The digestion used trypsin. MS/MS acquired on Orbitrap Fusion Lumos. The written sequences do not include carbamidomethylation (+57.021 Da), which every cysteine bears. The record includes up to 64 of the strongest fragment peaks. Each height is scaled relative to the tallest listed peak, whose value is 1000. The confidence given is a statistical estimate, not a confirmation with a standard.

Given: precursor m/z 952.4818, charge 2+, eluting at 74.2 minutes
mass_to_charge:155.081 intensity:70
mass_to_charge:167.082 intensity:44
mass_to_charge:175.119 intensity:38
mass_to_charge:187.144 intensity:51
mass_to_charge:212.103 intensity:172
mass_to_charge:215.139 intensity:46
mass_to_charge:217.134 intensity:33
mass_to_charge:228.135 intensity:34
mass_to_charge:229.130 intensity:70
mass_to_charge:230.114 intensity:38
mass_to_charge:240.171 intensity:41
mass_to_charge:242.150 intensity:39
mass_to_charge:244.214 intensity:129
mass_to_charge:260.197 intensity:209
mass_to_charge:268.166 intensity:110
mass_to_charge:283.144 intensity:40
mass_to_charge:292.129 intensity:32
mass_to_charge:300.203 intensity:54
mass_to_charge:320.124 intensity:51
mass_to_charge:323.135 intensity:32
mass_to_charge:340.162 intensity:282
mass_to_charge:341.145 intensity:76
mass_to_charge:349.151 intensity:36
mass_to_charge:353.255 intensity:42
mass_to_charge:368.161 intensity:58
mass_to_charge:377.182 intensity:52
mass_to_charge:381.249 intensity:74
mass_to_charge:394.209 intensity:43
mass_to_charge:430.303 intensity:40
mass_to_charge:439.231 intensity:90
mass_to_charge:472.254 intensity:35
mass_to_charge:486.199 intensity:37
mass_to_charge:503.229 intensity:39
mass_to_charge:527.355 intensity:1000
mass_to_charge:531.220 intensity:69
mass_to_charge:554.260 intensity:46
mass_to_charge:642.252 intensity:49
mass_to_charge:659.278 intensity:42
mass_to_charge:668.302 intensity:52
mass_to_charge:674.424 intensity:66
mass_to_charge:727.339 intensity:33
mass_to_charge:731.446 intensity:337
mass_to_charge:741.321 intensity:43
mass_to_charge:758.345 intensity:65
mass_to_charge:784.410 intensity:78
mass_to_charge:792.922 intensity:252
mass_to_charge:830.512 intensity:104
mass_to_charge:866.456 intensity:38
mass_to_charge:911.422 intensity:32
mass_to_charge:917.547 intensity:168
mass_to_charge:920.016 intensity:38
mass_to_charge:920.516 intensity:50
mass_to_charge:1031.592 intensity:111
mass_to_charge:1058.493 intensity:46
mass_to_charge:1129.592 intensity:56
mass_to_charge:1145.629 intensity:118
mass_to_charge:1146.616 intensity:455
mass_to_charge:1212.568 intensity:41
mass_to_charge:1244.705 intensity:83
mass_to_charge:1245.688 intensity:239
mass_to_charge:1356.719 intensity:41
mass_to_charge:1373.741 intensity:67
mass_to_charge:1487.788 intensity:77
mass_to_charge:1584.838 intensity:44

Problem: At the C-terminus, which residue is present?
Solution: The residue is lysine (K).

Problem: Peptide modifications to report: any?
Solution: Yes; deamidation on N8.

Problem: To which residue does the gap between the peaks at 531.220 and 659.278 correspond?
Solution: The gap amounts to 128.058; the matching residue is glutamine (Q) at residue mass 128.059.

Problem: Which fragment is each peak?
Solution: y2 at 260.197; y4 at 430.303; y5 at 527.355; y6 at 674.424; y7 at 731.446; y8 at 830.512; y9 at 917.547; y10 at 1031.592; y11 at 1146.616; y12 at 1245.688; y13 at 1373.741; y14 at 1487.788; y15 at 1584.838; y15^2+ at 792.922; y16^2+ at 866.456; b3 at 320.124; b5 at 531.220; b6 at 659.278; b7 at 758.345; y11-NH3 at 1129.592; y13-NH3 at 1356.719; y15-NH3^2+ at 784.410; b6-NH3 at 642.252; b7-NH3 at 741.321; a3 at 292.129; a5 at 503.229; internal-PG at 155.081; internal-PN at 212.103; internal-QV at 228.135; internal-PGI at 268.166; internal-PNQ at 340.162; internal-PGIL at 381.249; internal-PNQV at 439.231; internal-PNQVN(deam) at 554.260; internal-PNQVN(deam)N at 668.302

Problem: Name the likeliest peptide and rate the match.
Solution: GDFPNQVN(deam)NSVGFPGILK, high; alternatively GDFPNQVNN(deam)SVGFPGILK, very low

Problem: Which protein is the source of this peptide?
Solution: Malic enzyme, putative (EHI_044970, A0A8U0WNY6), residues 351 to 368 (not unique: other genes encoding it, 1).